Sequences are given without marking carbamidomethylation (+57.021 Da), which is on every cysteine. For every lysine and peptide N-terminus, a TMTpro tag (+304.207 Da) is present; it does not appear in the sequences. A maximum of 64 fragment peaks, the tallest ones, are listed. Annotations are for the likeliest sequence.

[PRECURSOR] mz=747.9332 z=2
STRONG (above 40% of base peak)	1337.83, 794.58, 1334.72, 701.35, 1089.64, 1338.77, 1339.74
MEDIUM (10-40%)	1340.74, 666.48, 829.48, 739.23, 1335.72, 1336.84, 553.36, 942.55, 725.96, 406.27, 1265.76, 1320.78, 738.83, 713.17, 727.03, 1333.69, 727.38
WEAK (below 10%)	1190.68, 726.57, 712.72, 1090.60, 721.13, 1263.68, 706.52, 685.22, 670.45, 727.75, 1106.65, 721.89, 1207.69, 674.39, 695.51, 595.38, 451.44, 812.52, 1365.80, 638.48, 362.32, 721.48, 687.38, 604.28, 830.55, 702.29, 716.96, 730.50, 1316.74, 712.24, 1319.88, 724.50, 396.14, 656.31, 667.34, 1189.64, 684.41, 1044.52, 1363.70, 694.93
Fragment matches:
- b1, 406.27
- b2, 553.36
- y5, 604.28
- a3, 638.48
- b3, 666.48
- b3 isotope, 667.34
- y6-17, 684.41
- y6, 701.35
- y6 isotope, 702.29
- prec-18^2, 739.23
- b4, 794.58
- y7-17, 812.52
- y7, 829.48
- y7 isotope, 830.55
- y8, 942.55
- y9, 1089.64
- y9 isotope, 1090.60
- b7, 1106.65
- b8-18, 1189.64
- b8-17, 1190.68
- b8, 1207.69
- b9, 1320.78
Proposed peptide: TFIQPSQTIR (prob. 0.99)
Mods: only the fixed ones
Matched intensity: 42%
Backbone bonds with an ion: 8 of 9
Neutral mass: 1493.852 Da
Order not fixed by the main ion series: S6-Q7

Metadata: The biological material was derived from Streptomyces formicae. Sample conditions: material: whole-cell biomass; medium: SFM agar; time: 5 days growth. Protease used: trypsin. Acquisition: CID on Orbitrap Eclipse. Fragment masses are of low resolution, good to about 0.5 m/z.